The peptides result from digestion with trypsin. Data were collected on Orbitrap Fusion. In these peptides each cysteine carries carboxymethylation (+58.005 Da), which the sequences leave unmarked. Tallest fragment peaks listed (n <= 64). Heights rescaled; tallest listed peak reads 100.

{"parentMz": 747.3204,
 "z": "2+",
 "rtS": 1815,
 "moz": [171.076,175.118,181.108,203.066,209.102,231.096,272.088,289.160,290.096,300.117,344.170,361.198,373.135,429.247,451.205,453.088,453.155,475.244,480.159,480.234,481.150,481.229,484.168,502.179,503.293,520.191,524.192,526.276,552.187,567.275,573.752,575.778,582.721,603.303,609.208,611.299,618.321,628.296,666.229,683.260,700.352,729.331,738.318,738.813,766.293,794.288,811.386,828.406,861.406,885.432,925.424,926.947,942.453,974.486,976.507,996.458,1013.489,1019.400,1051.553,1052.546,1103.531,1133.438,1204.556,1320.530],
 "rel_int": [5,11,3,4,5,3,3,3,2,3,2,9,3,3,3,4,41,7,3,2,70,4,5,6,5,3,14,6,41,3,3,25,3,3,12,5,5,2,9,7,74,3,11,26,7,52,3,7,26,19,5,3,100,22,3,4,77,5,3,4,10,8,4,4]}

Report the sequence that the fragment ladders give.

The precursor's neutral mass is 1492.626 Da, given m/z 747.3204 and charge 2+.

y series from the C-terminal end, starting value H2O + H+ (19.018):
y1 175.118: +156.100 = R
y2 361.198: +186.080 = W
y3 475.244: +114.046 = N
y4 603.303: +128.059 = Q
y5 700.352: +97.049 = P
y6 828.406: +128.054 = Q
y7 885.432: +57.026 = G
y8 942.453: +57.021 = G
y9 1013.489: +71.036 = A
From the end of the y ladder to the whole peptide (MH+): 480.14 = an open gap

Starting from a proton (1.007), the b series reads from the N-terminus:
b? 481.150: +480.143 = an open gap
b? 552.187: +71.037 = A
b? 609.208: +57.021 = G
b? 666.229: +57.021 = G
b? 794.288: +128.059 = Q
b? 1019.400: +225.112 = tentatively P + Q, order unknown
b? 1133.438: +114.038 = N
Delta (MH+ - H2O - last b): 342.18 = tentatively R + W, order unknown

Combined: {480.143}AGGQPQNWR. These steps give only the mass of each gap.

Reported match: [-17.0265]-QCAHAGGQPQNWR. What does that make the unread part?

480.143: [-17.0265]-QC[+58.0055]AH, 480.143 by calculation
Peptide mass: 1492.627 Da (calculated).

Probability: 0.99
Peak labels:
y1	175.118
internal AH-28	181.108
internal AH	209.102
y2-17	344.170
y2	361.198
a4	453.155
y3	475.244
b4	481.150
a5	524.192
b5	552.187
y10^2+	575.778
y4	603.303
b6	609.208
y11^2+	611.299
b7	666.229
y5	700.352
p-18^2+	738.318
p-17^2+	738.813
a8	766.293
b8	794.288
y6-17	811.386
y6	828.406
y7	885.432
y8-17	925.424
y8	942.453
y9-17	996.458
y9	1013.489
b10	1019.400
b11	1133.438
y11-17	1204.556
Another precursor seems to contribute: SDSTEIDQDTINR, charge 2, m/z 747.34; its peaks: b2 203.066, y2 289.160, b3 290.096, y4 503.293, b5 520.191, y5 618.321, y7 861.406, y8 974.486, y9 1103.531